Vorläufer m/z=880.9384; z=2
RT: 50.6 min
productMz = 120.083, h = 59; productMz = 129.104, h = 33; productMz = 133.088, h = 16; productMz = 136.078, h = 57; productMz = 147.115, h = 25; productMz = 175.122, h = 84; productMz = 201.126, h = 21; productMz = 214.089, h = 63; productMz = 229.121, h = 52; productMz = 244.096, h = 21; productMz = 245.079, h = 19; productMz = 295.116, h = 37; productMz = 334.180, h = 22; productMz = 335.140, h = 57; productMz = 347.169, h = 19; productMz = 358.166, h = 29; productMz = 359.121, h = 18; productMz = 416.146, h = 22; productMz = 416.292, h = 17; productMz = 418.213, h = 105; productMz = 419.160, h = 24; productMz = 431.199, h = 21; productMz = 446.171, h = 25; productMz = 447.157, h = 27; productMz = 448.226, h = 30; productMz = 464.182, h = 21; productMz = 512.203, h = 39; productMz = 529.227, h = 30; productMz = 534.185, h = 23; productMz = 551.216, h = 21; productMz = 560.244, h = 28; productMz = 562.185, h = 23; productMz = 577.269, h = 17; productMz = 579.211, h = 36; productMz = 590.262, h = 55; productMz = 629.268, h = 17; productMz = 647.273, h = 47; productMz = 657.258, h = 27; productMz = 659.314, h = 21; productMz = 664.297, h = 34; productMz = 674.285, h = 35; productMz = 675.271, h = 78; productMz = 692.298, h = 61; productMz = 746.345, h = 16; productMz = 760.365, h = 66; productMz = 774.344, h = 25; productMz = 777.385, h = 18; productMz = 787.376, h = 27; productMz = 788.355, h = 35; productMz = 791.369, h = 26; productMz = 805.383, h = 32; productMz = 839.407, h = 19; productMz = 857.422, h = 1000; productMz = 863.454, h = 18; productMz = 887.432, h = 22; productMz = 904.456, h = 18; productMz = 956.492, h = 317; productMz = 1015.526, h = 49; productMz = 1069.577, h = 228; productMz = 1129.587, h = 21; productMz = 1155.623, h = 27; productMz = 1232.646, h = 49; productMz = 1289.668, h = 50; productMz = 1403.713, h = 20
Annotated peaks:
857.42 → y9
956.49 → y10
1069.58 → y11
418.21 → y4
175.12 → y1
675.27 → b6-NH3
760.37 → y8
692.30 → b6
136.08 → immonium Y
335.14 → internal-NGY
590.26 → y6
229.12 → b2
1289.67 → y13
1232.65 → y12
512.20 → b5-NH3
674.29 → b6-H2O
788.36 → b7-NH3
805.38 → b7
529.23 → b5
448.23 → internal-NGYI
358.17 → b3
787.38 → b7-H2O
416.15 → internal-DENG
334.18 → internal-GYI
887.43 → b8-NH3
464.18 → internal-ENGY
201.13 → a2
244.10 → internal-EN
1403.71 → y14
245.08 → internal-DE
347.17 → y3
839.41 → y9-H2O
777.39 → a7
359.12 → internal-DEN
904.46 → b8
Candidates, best first:
1. LDENGYIVPGLGDAGDR (almost certain)
Mods: none | Molecular formula: C75H117N21O28 | Calculated monoisotopic mass: 1759.8377 Da | Precursor error: +13.9 ppm | Residues whose order the peaks leave open: L1-D2, G10-L11, G12-D13, G15-D16

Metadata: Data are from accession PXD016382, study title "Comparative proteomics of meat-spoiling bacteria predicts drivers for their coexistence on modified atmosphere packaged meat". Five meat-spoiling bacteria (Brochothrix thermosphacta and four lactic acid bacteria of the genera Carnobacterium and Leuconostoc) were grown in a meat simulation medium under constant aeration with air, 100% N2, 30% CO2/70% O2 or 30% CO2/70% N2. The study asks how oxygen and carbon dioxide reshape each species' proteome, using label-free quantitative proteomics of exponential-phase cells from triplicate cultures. Conditions of this sample: material: bacterial cells; medium: meat simulation medium; time: exponential growth phase. Proteins were proteolysed with trypsin. Precursors were fragmented using HCD; instrument: Q Exactive HF-X.